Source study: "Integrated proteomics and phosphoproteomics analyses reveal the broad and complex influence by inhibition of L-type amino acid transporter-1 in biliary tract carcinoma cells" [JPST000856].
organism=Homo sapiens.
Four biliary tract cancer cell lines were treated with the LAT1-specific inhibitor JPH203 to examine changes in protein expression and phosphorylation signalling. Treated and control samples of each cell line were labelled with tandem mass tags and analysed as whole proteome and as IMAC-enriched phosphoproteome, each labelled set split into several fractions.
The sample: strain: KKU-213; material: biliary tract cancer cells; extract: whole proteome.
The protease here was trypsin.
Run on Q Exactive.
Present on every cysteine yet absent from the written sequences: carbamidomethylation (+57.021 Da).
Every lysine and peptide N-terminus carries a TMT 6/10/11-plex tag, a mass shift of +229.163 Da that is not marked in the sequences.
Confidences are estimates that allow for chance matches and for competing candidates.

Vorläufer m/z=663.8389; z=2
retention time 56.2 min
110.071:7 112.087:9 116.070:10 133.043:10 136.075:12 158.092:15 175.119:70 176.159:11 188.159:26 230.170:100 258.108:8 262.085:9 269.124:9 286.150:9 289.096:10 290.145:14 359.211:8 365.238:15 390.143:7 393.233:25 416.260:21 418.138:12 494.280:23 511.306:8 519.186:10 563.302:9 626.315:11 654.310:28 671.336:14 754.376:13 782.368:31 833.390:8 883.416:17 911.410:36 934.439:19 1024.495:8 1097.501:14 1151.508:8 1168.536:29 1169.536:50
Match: YTCQELQR
Match probability: 0.99
Competing matches: none
Chemical formula: C53[13C]4H92N15[15N]O18S | Calculated monoisotopic mass: 1325.6601 Da | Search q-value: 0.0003 | Residues the ladder does not order: none
Fragment assignments:
230.17: intact tag
175.12: y1
911.41: b5
782.37: b4
654.31: b3
393.23: b1
494.28: b2
416.26: y3
934.44: y7
883.42: a5
365.24: a1
158.09: y1-NH3
754.38: a4
418.14: int. CQE
136.08: immonium Y
626.32: a3
519.19: int. TCQE
289.10: int. CQ
133.04: immonium C(cam)
286.15: y2-NH3
112.09: immonium R-NH3
262.09: int. TC
258.11: int. QE
833.39: y6
1024.50: b6
390.14: int. TCQ